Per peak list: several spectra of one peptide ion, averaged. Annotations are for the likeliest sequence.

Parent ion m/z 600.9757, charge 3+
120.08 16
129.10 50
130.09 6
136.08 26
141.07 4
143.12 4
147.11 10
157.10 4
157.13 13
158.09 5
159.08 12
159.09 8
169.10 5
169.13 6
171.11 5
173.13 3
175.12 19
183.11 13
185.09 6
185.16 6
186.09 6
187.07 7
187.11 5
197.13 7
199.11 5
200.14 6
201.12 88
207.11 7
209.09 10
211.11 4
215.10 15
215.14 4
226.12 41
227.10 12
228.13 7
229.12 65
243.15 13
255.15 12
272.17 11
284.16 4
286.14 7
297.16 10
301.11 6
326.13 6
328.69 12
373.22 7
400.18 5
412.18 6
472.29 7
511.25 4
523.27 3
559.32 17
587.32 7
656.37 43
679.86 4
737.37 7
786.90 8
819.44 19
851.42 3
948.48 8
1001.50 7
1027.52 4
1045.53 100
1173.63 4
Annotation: 136.08 immonium Y | 157.10 int PS-CO | 158.09 y1-NH3 | 159.08 int DA-CO | 169.10 int SV-H2O | 171.11 int TP-CO | 175.12 y1 | 185.09 int PS | 186.09 int AN | 187.07 int DA | 187.11 int SV | 199.11 int TP | 201.12 a2 | 209.09 int PE-H2O | 211.11 b2-H2O | 215.10 int VD | 227.10 int PE | 228.13 y4-NH3++ | 229.12 b2 | 243.15 int NK | 255.15 y2-NH3 | 272.17 y2 | 284.16 int PSV | 286.14 int VDA | 301.11 int DAN | 328.69 y6++ | 373.22 y3 | 400.18 int VDAN | 472.29 y4 | 523.27 y9++ | 559.32 y5 | 587.32 y10++ | 656.37 y6 | 679.86 y12++ | 737.37 y13++ | 786.90 y14++ | 819.44 y7 | 851.42 y15++ | 948.48 y8 | 1027.52 y9-H2O | 1045.53 y9 | 1173.63 y10
Rank 1: VEVDANKPEYPSVTPR [firm]
Mods: none
Formula: C79H125N21O27
Calculated monoisotopic mass: 1799.9054 Da
Cleavages seen: 14 of 15
Stretches of unproven order: A5-N6

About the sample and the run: Sample from Escherichia coli. The spectra were recorded with HCD fragmentation.